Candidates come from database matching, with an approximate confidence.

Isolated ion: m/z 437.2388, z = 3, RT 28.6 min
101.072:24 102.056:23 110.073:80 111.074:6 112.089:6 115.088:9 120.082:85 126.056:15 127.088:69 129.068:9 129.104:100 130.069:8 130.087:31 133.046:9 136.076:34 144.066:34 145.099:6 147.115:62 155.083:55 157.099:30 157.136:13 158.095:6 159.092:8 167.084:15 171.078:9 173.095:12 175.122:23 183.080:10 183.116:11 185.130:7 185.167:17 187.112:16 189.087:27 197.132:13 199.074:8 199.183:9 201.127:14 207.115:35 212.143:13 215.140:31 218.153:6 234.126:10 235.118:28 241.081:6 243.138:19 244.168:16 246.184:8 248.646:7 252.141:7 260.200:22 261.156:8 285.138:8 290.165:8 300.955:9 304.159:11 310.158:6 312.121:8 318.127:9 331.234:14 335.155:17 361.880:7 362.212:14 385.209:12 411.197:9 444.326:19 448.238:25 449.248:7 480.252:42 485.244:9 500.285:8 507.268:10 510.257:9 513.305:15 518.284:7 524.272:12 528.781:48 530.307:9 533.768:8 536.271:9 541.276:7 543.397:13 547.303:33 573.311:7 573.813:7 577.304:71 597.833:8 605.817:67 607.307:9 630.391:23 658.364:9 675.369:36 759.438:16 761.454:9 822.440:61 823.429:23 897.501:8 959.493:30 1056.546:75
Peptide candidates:
1. VGPPHFQVIC(cam)R (confident)
Formula: C59H92N18O14S
Calculated mass: 1308.6761 Da
Precursor mass error: +14.1 ppm
Protein: Cytoplasmic FMR1-interacting protein 1 (CYFIP1, Q7L576)
Location: 909-919
Species: Homo sapiens
Cleavage: one end was not made by the enzyme
Residues whose order the peaks leave open: none
Marked peaks: 101.072 = immonium Q | 110.073 = immonium H | 111.074 = immonium H 13C | 112.089 = immonium R-NH3 | 120.082 = immonium F | 127.088 = int. GP-CO | 129.104 = a2+ | 155.083 = int. GP | 157.099 = b2+ | 158.095 = y1-NH3+ | 175.122 = y1+ | 285.138 = int. HF | 318.127 = y2-NH3+ | 335.155 = y2+ | 385.209 = y9+++ | 448.238 = y3+ | 480.252 = y7++ | 528.781 = y8++ | 547.303 = y4+ | 577.304 = y9++ | 605.817 = y10++ | 607.307 = int. PPHFQ | 675.369 = y5+ | 822.440 = y6+ | 959.493 = y7+ | 1056.546 = y8+

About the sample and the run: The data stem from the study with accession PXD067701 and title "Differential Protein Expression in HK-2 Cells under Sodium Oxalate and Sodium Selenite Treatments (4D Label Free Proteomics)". Sample species: Homo sapiens. Sample conditions: strain: HK-2; material: cells. Peptides were generated by digestion with trypsin. Instrument used: Q Exactive. Fragmentation used: HCD.